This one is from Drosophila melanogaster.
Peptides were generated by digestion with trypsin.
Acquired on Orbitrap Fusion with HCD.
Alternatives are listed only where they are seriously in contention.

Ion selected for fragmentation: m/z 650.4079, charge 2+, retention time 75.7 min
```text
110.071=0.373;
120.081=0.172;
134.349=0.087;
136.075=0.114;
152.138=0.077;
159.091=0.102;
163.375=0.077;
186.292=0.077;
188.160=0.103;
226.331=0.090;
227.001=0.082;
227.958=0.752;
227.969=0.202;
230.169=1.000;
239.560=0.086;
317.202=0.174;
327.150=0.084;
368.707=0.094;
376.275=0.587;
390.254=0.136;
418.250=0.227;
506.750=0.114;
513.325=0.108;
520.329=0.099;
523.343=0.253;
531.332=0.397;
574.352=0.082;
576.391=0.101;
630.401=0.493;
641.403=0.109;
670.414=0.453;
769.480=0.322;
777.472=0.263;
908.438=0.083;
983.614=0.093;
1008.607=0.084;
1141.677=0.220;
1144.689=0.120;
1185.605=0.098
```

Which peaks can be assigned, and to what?
y1 at 376.28 | y2 at 523.34 | y3 at 670.41 | y4 at 769.48 | y6 at 983.61 | b1 at 317.20 | b2 at 418.25 | b3 at 531.33 | b4 at 630.40 | b5 at 777.47 | b3-18 at 513.33 | a2 at 390.25 | prec-18^2 at 641.40 | Imm-F at 120.08 | tag ion at 230.17

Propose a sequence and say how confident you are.
[TMT6plex]-STIVFFK[TMT6plex]
Confidence in the match: very strong, 99%

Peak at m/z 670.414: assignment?
The ion y3 gives the peak at m/z 670.414; it corresponds to the last 3 residues (FFK), charge 1+.

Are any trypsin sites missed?
The peptide contains none.

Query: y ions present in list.
y1, y2, y3, y4 and y6.

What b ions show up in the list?
b1, b2, b3, b4 and b5.